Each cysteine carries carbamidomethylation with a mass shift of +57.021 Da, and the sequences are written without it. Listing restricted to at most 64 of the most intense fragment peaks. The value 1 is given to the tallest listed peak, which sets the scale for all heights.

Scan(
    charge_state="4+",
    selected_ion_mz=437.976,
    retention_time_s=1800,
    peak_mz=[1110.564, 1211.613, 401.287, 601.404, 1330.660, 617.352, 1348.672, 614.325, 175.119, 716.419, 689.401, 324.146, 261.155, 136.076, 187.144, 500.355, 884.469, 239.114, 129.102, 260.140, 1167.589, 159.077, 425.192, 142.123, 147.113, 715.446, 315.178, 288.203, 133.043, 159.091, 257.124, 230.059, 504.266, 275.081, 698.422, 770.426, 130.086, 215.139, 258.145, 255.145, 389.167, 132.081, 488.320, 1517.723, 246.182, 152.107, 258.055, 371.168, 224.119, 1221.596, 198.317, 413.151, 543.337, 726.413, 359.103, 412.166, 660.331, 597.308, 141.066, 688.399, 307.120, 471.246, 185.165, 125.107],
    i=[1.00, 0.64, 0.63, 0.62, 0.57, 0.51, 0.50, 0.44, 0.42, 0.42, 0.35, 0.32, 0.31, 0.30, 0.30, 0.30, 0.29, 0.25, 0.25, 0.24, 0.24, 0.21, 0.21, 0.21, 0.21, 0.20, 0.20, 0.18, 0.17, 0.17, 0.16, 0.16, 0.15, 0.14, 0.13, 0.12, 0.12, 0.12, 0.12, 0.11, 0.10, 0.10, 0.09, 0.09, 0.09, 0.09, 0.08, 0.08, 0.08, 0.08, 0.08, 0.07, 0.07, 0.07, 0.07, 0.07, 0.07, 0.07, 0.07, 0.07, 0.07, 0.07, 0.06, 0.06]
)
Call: LTWHTPENRPSGTPR [very high]
Formula: C76H117N25O23
Explained intensity: 37%
Cleavages seen: 9 of 14
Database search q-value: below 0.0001
Residues the ladder does not order: L1-T2, P6-E7, P10-S11, G12-P14
Identified fragments: 159.091 (imm(W)), 175.119 (y(1)), 187.144 (a(2)), 215.139 (b(2)), 255.145 (y(2)-NH3), 425.192 (internal-TWH), 614.325 (y(6)), 660.331 (b(11) 2+), 770.426 (y(7)), 884.469 (y(8)), 1110.564 (y(10)), 1211.613 (y(11)), 1330.660 (y(12)-H2O), 1348.672 (y(12)), 1517.723 (y(13)-NH3)
Further peaks fit a co-eluting peptide: CNTVLIR (2+), giving 275.081 (b(2)), 288.203 (y(2)), 401.287 (y(3)), 500.355 (y(4)), 601.404 (y(5)), 715.446 (y(6))

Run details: Sample from Schistosoma mansoni. The sample: material: esophageal fragment; time: adult, 45 days after mouse infection. Proteolysis was carried out with trypsin.